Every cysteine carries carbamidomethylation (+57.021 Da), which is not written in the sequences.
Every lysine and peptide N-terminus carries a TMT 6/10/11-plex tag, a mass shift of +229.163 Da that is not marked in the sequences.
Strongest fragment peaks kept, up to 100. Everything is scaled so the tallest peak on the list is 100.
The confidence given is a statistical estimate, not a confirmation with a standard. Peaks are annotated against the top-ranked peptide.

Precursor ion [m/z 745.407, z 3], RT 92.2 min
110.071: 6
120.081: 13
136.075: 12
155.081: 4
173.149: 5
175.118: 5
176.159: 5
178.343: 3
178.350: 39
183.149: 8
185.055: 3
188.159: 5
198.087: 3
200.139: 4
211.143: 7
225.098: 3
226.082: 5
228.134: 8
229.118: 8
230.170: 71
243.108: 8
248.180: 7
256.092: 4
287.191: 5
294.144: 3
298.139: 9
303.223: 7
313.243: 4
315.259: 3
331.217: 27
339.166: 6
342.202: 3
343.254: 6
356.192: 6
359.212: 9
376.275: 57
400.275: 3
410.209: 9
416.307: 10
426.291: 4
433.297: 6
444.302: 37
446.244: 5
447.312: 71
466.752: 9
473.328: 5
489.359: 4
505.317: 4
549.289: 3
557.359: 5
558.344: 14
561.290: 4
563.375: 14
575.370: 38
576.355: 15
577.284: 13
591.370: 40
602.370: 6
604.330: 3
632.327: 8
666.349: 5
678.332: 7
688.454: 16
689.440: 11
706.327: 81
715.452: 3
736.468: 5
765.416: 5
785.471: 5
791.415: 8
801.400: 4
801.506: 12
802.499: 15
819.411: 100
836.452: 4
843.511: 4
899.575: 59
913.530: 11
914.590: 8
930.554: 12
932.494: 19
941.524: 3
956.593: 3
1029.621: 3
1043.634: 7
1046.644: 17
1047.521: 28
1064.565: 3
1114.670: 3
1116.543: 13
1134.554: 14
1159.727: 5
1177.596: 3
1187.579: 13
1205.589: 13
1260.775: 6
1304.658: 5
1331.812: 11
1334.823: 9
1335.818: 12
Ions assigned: 376.275 -> y1; 447.312 -> y2; 575.370 -> y3; 688.454 -> y4; 802.499 -> y5; 930.554 -> y6; 1029.621 -> y7; 359.212 -> b1; 446.244 -> b2; 577.284 -> b3; 706.327 -> b4; 819.411 -> b5; 932.494 -> b6; 1047.521 -> b7; 1134.554 -> b8; 1205.589 -> b9; 1304.658 -> b10; 557.359 -> y3-H2O; 558.344 -> y3-NH3; 785.471 -> y5-NH3; 913.530 -> y6-NH3; 801.400 -> b5-H2O; 1116.543 -> b8-H2O; 1187.579 -> b9-H2O; 331.217 -> a1; 549.289 -> a3; 678.332 -> a4; 791.415 -> a5; 1177.596 -> a9; 200.139 -> internal VQ-CO; 228.134 -> internal VQ; 229.118 -> internal LD; 243.108 -> internal QN; 342.202 -> internal LLD; 356.192 -> internal QNL; 230.170 -> whole tag
Best match: ESMELLDSAVQNLQAK
Confidence: 99%
Formula: C90[13C]8H166N22[15N]2O32S | Calculated mass: 2233.2030 Da | Source protein: Cytochrome P450 1B1 (CYP1B1, Q16678) | Position in protein: 524-539 | Species: Homo sapiens | Precursor neutral mass: 2233.199 Da | Residues whose order the peaks leave open: none

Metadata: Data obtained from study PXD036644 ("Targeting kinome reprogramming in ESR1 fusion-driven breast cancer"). Species listed for the study: Homo sapiens and Mus musculus. The study profiles proteome, phosphoproteome and enriched kinome of estrogen receptor-positive breast cancer patient-derived xenograft tumors, including ESR1 fusion-driven models, to find kinase reprogramming that could be targeted. Tumors were compared in multiplexed TMT experiments with deep fractionation and by targeted kinobead assays. Recorded for this sample: material: patient-derived xenograft tumor; clinical group: ER-positive breast cancer; fraction: 05. Cleavage enzyme: trypsin. Mass spectrometer LTQ Orbitrap, fragmentation HCD.